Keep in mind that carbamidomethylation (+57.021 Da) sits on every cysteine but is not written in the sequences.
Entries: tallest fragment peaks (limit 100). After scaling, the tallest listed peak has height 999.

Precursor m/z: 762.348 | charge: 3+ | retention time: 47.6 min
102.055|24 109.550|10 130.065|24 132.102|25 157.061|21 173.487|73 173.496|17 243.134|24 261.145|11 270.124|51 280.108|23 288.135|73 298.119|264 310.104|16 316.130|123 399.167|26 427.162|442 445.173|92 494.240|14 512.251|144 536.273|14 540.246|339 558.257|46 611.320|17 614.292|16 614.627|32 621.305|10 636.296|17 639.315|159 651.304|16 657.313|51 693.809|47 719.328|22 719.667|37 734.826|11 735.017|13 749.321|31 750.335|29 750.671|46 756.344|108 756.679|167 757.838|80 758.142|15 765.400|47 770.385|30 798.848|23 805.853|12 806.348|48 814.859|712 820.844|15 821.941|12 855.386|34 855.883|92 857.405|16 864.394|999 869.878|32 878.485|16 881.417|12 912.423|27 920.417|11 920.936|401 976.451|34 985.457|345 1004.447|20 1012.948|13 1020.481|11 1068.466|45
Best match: EWEIVNQDNHYSPHFQEI
Probability correct: 99%
Not ruled out: none in contention
Elemental formula: C103H141N27O33
Intensity explained: 85%
From protein: Dopamine beta-hydroxylase (DBH, P09172)
Residues: 430-447
Protein's organism: Homo sapiens
Measured neutral mass: 2284.022 Da
Order not shown by the fragments: E1-W2, N9-H10, Y11-S12, P13-H14, F15-Q16
Fragment assignments:
mz,ion
132.10,y1
261.15,y2
536.27,y4
770.39,y6
1020.48,y8
636.30,y10++
693.81,y11++
757.84,y12++
814.86,y13++
864.39,y14++
920.94,y15++
614.29,y15+++
985.46,y16++
316.13,b2
445.17,b3
558.26,b4
1012.95,b16++
243.13,y2-H2O
805.85,y13-H2O++
806.35,y13-NH3++
855.39,y14-H2O++
855.88,y14-NH3++
912.42,y15-NH3++
976.45,y16-H2O++
298.12,b2-H2O
427.16,b3-H2O
540.25,b4-H2O
639.32,b5-H2O
881.42,b7-H2O
749.32,b12-H2O++
1068.47,b17-H2O++
102.06,a1
288.14,a2
756.34,prec-H2O+++
756.68,prec-NH3+++
614.63,y15+++ iso1

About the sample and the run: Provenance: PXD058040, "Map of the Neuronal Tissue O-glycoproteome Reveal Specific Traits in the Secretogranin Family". Organism: Homo sapiens. Sample conditions: strain: SH-SY5Y; material: conditioned culture medium (secretome); genotype: wild type; medium: serum-free RPMI. Digestion was done with trypsin. Acquisition: HCD on Orbitrap Fusion.